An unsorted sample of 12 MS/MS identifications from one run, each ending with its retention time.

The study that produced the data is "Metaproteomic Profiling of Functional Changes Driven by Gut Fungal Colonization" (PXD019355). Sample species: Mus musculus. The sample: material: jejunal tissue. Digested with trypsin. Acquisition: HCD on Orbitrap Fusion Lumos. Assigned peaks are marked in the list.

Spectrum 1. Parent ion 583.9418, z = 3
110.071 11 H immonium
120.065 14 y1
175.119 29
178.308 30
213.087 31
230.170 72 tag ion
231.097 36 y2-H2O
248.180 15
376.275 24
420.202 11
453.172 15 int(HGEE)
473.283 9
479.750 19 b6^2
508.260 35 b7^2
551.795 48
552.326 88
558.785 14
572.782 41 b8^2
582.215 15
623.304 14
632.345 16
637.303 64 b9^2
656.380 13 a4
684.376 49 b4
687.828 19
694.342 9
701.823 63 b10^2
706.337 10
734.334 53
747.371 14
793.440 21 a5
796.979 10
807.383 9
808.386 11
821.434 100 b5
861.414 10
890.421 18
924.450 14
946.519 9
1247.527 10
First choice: [+229.1629]-PEEVHHGEEEVET (0.99)
tR = 28.2 min

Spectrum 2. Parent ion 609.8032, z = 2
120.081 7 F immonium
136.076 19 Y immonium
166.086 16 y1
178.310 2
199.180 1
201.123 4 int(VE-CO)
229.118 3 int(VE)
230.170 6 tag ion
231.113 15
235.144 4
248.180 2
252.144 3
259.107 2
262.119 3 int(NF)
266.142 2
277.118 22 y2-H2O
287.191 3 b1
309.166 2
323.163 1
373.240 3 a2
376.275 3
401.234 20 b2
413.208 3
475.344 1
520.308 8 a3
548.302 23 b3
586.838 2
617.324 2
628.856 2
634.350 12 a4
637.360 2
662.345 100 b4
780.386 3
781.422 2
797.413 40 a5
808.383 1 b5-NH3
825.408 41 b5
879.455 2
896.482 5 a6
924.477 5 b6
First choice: [+229.1629]-GNFNYVEF (0.99)
tR = 106.9 min

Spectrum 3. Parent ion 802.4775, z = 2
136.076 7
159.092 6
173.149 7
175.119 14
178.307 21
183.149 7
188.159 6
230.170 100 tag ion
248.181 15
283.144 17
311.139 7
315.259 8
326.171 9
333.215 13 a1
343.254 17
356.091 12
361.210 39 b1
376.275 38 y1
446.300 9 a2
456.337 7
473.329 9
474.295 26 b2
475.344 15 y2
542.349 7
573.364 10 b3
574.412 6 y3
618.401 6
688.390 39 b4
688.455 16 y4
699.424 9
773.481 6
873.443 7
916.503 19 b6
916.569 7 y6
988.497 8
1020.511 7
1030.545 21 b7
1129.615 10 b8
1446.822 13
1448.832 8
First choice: [+229.1629]-MIVDLDNVVK[+229.1629] (0.99)
tR = 107.1 min

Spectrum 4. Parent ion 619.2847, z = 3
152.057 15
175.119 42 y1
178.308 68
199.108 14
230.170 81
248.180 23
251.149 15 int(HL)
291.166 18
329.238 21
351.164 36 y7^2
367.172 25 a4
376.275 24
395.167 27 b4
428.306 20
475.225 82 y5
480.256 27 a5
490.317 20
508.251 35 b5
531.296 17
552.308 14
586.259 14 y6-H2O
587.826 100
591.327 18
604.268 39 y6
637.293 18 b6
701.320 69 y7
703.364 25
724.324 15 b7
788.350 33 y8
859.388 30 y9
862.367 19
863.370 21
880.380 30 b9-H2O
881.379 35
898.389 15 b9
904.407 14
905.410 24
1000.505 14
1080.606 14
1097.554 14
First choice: ADAHLESSSVASPEGAGDR (0.99)
tR = 23.5 min

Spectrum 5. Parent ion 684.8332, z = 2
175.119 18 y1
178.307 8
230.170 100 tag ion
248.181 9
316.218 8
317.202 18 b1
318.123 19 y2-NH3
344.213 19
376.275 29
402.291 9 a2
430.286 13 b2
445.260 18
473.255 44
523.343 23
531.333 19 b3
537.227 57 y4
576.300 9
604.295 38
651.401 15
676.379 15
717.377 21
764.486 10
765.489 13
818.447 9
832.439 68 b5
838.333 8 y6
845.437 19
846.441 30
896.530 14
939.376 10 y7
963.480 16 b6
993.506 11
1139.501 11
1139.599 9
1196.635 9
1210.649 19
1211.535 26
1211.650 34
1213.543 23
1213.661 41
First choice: [+229.1629]-SLTWDMAC[+57.0215]R (0.99)
tR = 76.9 min

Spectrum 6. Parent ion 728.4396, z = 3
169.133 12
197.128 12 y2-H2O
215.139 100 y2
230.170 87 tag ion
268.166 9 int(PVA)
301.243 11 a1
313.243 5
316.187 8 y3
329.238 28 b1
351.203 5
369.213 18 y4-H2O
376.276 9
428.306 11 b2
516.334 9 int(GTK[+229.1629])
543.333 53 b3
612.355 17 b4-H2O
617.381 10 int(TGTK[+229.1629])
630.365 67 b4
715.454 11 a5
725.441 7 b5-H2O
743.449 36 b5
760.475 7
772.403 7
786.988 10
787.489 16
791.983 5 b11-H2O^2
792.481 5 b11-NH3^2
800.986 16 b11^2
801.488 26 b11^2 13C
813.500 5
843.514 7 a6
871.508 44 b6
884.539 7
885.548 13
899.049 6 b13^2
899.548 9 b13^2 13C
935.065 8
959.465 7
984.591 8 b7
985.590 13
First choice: [+229.1629]-VVDSLQLTGTK[+229.1629]PVATPV (0.99)
tR = 104.3 min

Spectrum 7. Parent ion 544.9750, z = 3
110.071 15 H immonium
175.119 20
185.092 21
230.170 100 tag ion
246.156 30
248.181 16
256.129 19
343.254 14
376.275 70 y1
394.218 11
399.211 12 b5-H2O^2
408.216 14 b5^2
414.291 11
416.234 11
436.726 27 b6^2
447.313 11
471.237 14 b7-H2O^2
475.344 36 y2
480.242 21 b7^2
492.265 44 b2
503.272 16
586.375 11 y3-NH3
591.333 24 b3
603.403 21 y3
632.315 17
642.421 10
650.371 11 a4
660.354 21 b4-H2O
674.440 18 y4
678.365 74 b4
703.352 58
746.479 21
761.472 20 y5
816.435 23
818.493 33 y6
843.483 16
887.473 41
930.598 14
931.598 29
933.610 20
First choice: [+229.1629]-FDVSHGSAQVK[+229.1629] (0.99)
tR = 49.5 min

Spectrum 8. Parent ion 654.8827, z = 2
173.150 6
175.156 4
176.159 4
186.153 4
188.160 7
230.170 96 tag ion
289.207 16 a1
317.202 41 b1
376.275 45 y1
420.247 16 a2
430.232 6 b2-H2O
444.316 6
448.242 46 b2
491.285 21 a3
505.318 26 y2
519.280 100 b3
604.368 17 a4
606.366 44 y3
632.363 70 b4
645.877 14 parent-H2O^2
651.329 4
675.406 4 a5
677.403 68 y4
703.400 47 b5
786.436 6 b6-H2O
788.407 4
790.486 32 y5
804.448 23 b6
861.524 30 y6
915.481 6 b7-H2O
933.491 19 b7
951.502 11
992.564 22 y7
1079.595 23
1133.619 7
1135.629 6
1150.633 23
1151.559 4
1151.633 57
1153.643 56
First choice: [+229.1629]-SMAIATEK[+229.1629] (0.99)
tR = 55.1 min

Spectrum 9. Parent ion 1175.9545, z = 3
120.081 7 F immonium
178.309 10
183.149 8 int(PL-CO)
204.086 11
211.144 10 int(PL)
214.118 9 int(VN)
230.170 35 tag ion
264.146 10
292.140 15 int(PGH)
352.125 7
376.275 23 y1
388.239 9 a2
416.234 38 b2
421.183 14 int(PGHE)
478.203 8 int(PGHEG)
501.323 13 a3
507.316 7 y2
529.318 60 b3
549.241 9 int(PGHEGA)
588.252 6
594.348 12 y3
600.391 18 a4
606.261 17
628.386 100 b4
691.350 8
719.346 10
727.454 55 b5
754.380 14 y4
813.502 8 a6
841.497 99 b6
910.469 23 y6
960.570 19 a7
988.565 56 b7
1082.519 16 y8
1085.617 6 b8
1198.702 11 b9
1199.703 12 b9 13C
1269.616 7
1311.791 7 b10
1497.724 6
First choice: [+229.1629]-GELVVNFPLIPGHEGAGIVESVGDGVC[+57.0215]SMK[+229.1629] (0.99)
tR = 120.6 min

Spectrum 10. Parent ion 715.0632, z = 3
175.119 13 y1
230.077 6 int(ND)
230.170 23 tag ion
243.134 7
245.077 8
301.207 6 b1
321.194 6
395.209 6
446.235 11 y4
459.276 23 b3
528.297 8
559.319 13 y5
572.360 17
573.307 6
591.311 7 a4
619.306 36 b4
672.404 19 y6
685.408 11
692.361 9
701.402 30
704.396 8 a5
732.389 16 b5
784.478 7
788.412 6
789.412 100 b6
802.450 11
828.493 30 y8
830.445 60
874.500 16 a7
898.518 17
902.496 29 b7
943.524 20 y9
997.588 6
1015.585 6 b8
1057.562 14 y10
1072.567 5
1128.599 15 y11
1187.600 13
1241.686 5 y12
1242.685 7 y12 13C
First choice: [+229.1629]-AGTC[+57.0215]LGILANDGVLLAAER (0.99)
tR = 116.2 min

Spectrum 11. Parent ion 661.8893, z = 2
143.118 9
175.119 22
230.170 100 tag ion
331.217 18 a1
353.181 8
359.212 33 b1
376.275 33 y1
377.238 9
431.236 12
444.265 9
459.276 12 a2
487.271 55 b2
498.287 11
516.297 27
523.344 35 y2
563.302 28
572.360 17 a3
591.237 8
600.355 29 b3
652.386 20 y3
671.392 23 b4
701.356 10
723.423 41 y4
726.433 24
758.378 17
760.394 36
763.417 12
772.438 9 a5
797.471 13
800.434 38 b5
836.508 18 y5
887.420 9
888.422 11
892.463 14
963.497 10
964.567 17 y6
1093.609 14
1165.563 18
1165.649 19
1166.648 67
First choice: [+229.1629]-EQIAEFK[+229.1629] (0.99)
tR = 65.5 min

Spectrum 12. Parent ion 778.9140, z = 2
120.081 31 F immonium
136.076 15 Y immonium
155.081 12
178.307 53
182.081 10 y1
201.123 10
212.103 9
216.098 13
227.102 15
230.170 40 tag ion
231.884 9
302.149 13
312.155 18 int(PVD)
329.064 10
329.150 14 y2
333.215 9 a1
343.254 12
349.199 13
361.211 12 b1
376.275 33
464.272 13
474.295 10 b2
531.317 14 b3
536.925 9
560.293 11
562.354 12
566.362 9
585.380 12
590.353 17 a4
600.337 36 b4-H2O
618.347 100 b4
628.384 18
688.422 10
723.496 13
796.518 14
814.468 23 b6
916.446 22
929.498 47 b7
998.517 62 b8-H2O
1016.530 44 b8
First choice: [+229.1629]-MLGSPVDSVLFY (0.99)
tR = 130.2 min